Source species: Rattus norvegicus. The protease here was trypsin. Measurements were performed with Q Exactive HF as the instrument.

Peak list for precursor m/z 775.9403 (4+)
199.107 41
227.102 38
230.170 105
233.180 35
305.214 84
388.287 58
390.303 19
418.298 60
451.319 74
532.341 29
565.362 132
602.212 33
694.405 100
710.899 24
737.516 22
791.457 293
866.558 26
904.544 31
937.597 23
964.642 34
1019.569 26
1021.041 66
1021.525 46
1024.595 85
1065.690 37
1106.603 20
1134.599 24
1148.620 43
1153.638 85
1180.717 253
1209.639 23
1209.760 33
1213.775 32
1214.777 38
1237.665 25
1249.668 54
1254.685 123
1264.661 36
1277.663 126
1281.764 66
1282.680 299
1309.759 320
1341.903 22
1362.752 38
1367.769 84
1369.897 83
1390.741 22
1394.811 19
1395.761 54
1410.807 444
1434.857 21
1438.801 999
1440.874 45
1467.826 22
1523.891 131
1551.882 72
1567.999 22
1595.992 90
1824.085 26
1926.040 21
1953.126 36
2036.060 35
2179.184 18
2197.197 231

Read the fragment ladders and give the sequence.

The precursor, m/z 775.9403 with charge state 4+, has neutral mass 3099.732 Da.

Reading from the C-terminal end, the y series starts at water plus a proton (19.018):
y1 451.319: +432.301 = K(+304.21)
y2 565.362: +114.043 = N
y3 694.405: +129.043 = E
y4 791.457: +97.052 = P
y5 904.544: +113.087 = L/I
y6 1019.569: +115.025 = D
y7 1148.620: +129.051 = E
y8 1277.663: +129.043 = E
Going from the last y ion to the whole peptide (MH+): 1823.08 = an unread stretch

b ladder (N-terminus first), start = proton (1.007):
b1 737.516: +736.509 = K(+304.21) with the terminal +304.21
b2 866.558: +129.042 = E
b3 937.597: +71.039 = A
b4 1369.897: +432.300 = K(+304.21)
b6 1595.992: +226.095 = a gap that could be E + P
b8 1824.085: +228.093 = a gap that could be D + L/I, or E + V, or M + P, or N + N
b9 1953.126: +129.041 = E
b11 2197.197: +244.071 = a gap that could be D + E, or M(+15.99) + P

That gives [+304.2071]-K[+304.2071]EAK[+304.2071](226.095 Da)(228.093 Da)EEDLPENK[+304.2071]; these steps do not settle the rest. Any L could be I.

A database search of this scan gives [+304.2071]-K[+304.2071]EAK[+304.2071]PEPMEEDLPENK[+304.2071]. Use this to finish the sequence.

226.095 = PE (calculated 226.095)
228.093 = PM (calculated 228.093)
Its calculated mass is 3099.727 Da, and the precursor gives 3099.732.

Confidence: confident, 99%
Fragment assignments: 791.457 = y4 | 2197.197 = b11 | 565.362 = y2 | 1277.663 = y8 | 694.405 = y3 | 1595.992 = b6 | 305.214 = tag ion | 1369.897 = b4 | 451.319 = y1 | 1148.620 = y7 | 1953.126 = b9 | 602.212 = internal-PMEED | 904.544 = y5 | 866.558 = b2 | 1019.569 = y6 | 1824.085 = b8 | 937.597 = b3 | 737.516 = b1 | 1341.903 = a4 | 1567.999 = a6 | 2179.184 = b11-H2O